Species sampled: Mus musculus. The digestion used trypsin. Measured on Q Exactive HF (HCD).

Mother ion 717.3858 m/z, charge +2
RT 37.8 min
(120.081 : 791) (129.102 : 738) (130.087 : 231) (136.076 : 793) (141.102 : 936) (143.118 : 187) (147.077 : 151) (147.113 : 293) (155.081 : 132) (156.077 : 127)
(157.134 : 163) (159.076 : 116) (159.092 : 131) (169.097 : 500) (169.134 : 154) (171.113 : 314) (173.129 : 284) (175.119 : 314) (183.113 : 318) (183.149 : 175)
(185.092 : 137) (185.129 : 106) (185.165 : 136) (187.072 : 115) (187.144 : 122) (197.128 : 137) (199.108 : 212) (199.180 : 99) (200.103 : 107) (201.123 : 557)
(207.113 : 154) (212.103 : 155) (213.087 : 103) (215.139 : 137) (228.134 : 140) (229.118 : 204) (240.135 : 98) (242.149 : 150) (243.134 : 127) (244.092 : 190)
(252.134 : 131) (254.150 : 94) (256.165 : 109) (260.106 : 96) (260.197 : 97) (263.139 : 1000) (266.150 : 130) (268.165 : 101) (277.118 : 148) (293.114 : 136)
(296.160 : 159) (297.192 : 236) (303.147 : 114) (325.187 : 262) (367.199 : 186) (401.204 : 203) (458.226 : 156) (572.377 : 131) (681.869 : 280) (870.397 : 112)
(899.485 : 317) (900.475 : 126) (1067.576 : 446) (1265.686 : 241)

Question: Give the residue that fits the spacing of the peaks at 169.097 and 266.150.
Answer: The two peaks differ by 97.053; this matches proline (P), residue mass 97.053.

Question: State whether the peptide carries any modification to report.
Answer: No reportable modification.

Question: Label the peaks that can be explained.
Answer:
y1 +K 147.113
y2 +L 260.197
y5 +LAQ 572.377
y8 +PDD 899.485
y10 +PA 1067.576
y12 +PT 1265.686
y13++ +P 681.869
b2 +AP 169.097
b3 +P 266.150
b4 +T 367.199
y1-H2O 129.102
y1-NH3 130.087
a2 141.102
int PPT 296.160

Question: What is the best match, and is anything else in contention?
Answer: APPTPAPDDLAQLK
Conf.: firm, 99%

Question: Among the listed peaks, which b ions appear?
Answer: b2, b3 and b4.

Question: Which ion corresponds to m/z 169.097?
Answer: m/z 169.097, ion b2, the first 2 residues (AP), charge 1+.